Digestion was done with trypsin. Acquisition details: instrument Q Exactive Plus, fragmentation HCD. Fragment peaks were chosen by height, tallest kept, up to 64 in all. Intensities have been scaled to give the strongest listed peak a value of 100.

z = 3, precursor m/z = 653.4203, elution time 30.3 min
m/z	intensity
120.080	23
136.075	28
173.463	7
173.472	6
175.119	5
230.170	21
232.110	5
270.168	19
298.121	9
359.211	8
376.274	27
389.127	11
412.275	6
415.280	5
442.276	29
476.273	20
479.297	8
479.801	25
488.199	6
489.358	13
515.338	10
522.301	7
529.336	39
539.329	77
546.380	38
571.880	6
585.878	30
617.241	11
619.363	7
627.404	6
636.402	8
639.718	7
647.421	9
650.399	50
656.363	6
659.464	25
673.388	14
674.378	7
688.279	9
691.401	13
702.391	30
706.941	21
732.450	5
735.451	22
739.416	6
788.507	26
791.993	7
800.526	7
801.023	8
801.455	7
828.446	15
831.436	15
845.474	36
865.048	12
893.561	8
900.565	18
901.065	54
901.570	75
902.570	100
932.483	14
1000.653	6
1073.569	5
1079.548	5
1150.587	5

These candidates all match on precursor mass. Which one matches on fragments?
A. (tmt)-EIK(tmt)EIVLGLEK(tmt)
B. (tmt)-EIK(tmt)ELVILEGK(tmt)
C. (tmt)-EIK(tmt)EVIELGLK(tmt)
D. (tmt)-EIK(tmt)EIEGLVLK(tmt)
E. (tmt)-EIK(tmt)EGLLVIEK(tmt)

C; (tmt)-EIK(tmt)EVIELGLK(tmt).

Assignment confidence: confident
Labelled peaks: 650.40 b7²⁺, 529.34 b5²⁺, 546.38 y3, 585.88 b6²⁺, 376.27 y1, 788.51 y5, 479.80 b4²⁺, 659.46 y4, 735.45 b9²⁺, 706.94 b8²⁺, 230.17 whole tag, 489.36 y2, 647.42 p-H2O³⁺, 359.21 b1, 801.02 y10²⁺ iso1, 791.99 b10²⁺, 800.53 y10²⁺, 1000.65 y7, 415.28 b3²⁺